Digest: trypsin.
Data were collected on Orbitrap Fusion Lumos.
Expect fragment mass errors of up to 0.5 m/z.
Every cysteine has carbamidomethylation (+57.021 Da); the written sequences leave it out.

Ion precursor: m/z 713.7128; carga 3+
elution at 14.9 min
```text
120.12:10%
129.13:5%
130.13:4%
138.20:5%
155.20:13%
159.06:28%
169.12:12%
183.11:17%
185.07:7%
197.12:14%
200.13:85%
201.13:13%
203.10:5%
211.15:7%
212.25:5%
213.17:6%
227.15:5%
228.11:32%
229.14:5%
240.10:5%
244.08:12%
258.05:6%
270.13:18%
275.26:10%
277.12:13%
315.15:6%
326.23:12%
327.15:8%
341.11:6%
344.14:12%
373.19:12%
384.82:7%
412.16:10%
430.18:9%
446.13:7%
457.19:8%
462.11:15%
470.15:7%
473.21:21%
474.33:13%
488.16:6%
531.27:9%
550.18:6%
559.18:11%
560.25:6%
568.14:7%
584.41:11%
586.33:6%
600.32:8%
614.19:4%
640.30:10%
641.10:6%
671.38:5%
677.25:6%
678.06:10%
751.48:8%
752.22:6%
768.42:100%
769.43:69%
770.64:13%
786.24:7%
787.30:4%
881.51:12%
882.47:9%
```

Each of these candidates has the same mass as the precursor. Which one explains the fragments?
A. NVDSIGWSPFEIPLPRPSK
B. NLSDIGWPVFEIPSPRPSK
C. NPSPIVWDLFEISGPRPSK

Answer: B
Per candidate, the matched b and y ions number 4 for A, 13 for B and 5 for C.

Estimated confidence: confident, 99%
Peak assignments: imm F at 120.12 | y1-H2O at 129.13 | imm W at 159.06 | a2 at 200.13 | b2-NH3 at 211.15 | b2 at 228.11 | b3 at 315.15 | b4-H2O at 412.16 | b4 at 430.18 | y5 at 584.41 | b6 at 600.32 | y6 at 671.38 | y7-NH3 at 751.48 | y7 at 768.42 | b7 at 786.24 | b7 M+1 at 787.30 | y8 at 881.51